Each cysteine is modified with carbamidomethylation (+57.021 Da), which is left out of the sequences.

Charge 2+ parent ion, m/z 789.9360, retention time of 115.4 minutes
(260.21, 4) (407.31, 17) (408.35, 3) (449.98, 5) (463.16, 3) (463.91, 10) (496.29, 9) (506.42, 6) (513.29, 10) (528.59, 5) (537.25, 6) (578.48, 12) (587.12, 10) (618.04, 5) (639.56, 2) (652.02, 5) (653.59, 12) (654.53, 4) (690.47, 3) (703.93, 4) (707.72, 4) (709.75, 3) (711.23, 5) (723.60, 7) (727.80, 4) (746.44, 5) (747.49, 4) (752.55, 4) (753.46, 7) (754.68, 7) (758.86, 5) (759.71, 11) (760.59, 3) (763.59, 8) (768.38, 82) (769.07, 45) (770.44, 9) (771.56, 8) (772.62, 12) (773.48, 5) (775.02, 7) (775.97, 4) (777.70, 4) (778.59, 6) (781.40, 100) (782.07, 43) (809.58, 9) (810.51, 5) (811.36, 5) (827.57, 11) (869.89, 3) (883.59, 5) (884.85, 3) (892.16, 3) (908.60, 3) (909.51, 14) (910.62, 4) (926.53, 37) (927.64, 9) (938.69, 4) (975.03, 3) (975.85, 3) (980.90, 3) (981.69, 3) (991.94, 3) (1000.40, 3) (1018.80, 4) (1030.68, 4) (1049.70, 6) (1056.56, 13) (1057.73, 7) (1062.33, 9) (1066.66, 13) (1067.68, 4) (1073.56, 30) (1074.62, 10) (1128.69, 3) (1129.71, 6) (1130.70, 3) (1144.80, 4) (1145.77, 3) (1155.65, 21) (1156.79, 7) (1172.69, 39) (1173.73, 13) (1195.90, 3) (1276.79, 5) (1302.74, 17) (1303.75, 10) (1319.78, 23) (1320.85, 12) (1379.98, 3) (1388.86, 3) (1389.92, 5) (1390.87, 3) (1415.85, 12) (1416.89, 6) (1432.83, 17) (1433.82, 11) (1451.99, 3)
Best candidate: [Carbamyl]-RIAEQEGVFVFLK (more likely than not, 80%) / another sequence or form (less likely, 20%)
Fragment assignments:
prec-H2O++ 781.40
b10+ 1172.69
b8+ 926.53
b9+ 1073.56
b11+ 1319.78
b10-NH3+ 1155.65
b11-NH3+ 1302.74
b12+ 1432.83
y3+ 407.31
b8-NH3+ 909.51
y9+ 1066.66
b9-NH3+ 1056.56
b10+ isotope 1173.73
b12-NH3+ 1415.85
y5+ 653.59
b11+ isotope 1320.85
b12+ isotope 1433.82
b7+ 827.57
b11-NH3+ isotope 1303.75
b4+ 513.29
b9+ isotope 1074.62
b10++ 587.12
b8++ 463.91
b4-NH3+ 496.29
b8+ isotope 927.64
b6+ 770.44
y7+ 809.58
b10-NH3+ isotope 1156.79
b9-NH3+ isotope 1057.73
b6-NH3+ 753.46
y9-NH3+ 1049.70
y4+ 506.42
b12-NH3+ isotope 1416.89
y8+ 938.69
y6+ 752.55
y2+ 260.21
b8-NH3+ isotope 910.62
y5+ isotope 654.53
y9+ isotope 1067.68
b8-H2O+ 908.60
y3+ isotope 408.35
y12++ 690.47

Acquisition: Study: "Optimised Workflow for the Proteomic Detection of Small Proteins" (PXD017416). In terms of species, the sample is from Bacillus subtilis subsp. subtilis str. 168. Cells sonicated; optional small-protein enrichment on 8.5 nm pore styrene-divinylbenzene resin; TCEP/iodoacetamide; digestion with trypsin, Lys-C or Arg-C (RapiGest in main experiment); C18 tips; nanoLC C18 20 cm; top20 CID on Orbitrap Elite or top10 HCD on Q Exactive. Sample details: strain: 168 trp+; material: cells; extract: Lys-C digest; method: LTQ Orbitrap Elite, CID. Proteins were subjected to digestion with trypsin. Spectra were acquired by CID fragmentation. The fragment scans are low resolution (about ±0.5 m/z).